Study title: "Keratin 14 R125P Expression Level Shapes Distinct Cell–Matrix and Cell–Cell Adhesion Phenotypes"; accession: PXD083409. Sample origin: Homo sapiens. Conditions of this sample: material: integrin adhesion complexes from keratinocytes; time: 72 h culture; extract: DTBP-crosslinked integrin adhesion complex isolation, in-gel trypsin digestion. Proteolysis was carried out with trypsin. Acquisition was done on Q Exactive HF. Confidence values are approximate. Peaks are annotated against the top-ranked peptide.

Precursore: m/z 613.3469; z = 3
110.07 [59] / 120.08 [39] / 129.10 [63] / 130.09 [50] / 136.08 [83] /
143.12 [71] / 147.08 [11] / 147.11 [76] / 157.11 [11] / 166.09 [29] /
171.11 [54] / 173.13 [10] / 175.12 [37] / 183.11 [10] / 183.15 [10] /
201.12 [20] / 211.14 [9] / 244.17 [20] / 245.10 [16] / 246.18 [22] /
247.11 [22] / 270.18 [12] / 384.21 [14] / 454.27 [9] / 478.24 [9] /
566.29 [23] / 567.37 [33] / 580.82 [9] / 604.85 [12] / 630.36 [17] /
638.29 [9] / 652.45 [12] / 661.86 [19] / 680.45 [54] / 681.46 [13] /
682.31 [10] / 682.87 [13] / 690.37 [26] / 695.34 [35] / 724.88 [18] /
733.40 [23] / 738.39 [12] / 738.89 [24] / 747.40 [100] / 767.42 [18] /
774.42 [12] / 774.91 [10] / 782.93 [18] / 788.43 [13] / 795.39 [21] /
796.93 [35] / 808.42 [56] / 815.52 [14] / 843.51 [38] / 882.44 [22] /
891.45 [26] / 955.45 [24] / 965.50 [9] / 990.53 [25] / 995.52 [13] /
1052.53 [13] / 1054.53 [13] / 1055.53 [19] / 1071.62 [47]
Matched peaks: y1 +K at 147.11 | y2 +V at 246.18 | y3²⁺ +V at 173.13 | y6 +NGN at 630.36 | y7 +H at 767.42 | y7²⁺ at 384.21 | y8 +D at 882.44 | y9 +L at 995.52 | b4 at 454.27 | b5 +L at 567.37 | b6 +L at 680.45 | b7 +Y at 843.51 | b9 +LD at 1071.62 | b10²⁺ +H at 604.85 | b11²⁺ +N at 661.86 | b12²⁺ +G at 690.37 | b13²⁺ +N at 747.40 | b14²⁺ +V at 796.93 | y1-H2O at 129.10 | y1-NH3 at 130.09 | b3-H2O²⁺ at 175.12 | b13-H2O²⁺ at 738.39 | b13-NH3²⁺ at 738.89 | b14-NH3²⁺ at 788.43 | a6 at 652.45 | int(LS-H2O) at 183.11 | int(PL-CO) at 183.15 | int(LS) at 201.12 | int(PL) at 211.14 | imm H at 110.07 | imm Y at 136.08
Candidate peptides:
1) RPLSLLYLDHNGNVVK: 99%
Formula: C83H136N24O23
Monoisotopic mass: 1837.0210 Da
Explained intensity: 58%
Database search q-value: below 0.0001